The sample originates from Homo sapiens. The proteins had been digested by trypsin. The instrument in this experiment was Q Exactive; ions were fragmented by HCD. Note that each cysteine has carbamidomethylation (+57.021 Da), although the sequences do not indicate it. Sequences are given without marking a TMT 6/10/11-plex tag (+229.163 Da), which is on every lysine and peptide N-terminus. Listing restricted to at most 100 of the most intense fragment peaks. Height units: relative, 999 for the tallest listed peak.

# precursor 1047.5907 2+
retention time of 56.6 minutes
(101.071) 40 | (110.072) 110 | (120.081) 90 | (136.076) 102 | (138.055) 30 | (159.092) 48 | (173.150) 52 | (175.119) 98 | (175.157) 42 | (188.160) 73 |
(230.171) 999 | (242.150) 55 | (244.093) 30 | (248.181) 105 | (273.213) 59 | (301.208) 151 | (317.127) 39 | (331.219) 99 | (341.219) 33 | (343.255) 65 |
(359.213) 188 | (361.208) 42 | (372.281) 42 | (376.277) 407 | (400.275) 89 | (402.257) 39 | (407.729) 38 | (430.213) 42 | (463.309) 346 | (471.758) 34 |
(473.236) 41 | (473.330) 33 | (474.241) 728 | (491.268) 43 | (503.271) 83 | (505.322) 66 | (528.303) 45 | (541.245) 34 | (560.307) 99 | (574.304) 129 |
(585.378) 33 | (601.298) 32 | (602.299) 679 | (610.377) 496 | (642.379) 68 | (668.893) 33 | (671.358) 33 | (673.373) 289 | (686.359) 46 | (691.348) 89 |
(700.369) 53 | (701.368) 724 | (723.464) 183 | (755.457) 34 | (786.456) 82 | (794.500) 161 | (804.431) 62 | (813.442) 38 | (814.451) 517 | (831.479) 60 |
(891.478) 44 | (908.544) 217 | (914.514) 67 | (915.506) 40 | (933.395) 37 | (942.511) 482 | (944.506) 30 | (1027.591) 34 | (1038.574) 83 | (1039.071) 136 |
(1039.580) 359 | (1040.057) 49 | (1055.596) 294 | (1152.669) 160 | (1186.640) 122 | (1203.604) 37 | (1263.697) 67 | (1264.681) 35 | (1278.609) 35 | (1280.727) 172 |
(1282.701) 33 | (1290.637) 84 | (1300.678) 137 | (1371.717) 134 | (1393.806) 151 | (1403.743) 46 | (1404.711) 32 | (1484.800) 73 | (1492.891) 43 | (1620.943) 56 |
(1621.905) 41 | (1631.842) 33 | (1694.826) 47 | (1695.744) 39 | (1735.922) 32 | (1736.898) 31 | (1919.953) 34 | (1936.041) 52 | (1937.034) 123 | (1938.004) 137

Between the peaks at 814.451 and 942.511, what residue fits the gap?
The separation is 128.060, consistent with glutamine (Q) at residue mass 128.059.

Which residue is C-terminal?
The residue is lysine (K).

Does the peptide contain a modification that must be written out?
No, nothing to report.

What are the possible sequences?
  EDQVIQLMNAIFSK (confidence 0.99)

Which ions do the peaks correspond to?
101.071 = imm Q, 120.081 = imm F, 230.171 = cleaved tag, 242.150 = internal IQ, 244.093 = internal DQ, 317.127 = internal MNA, 331.219 = a1, 341.219 = internal QVI, 359.213 = b1, 376.277 = y1, 430.213 = internal LMNA, 463.309 = y2, 474.241 = b2, 574.304 = a3, 602.299 = b3, 610.377 = y3, 673.373 = a4, 701.368 = b4, 723.464 = y4, 786.456 = a5, 794.500 = y5, 814.451 = b5, 908.544 = y6, 914.514 = a6, 942.511 = b6, 1039.071 = prec-NH3 2+, 1039.580 = y7, 1055.596 = b7, 1152.669 = y8, 1186.640 = b8, 1263.697 = y9-NH3, 1280.727 = y9, 1300.678 = b9, 1371.717 = b10, 1393.806 = y10, 1484.800 = b11, 1492.891 = y11, 1620.943 = y12

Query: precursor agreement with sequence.
From the calculated m/z, 1047.5871, an error of +3.4 ppm follows.

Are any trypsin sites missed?
No missed sites.

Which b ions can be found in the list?
b1, b2, b3, b4, b5, b6, b7, b8, b9, b10 and b11.

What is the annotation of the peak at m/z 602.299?
That's b3 at m/z 602.299, in other words the first 3 residues (EDQ), charge 1+.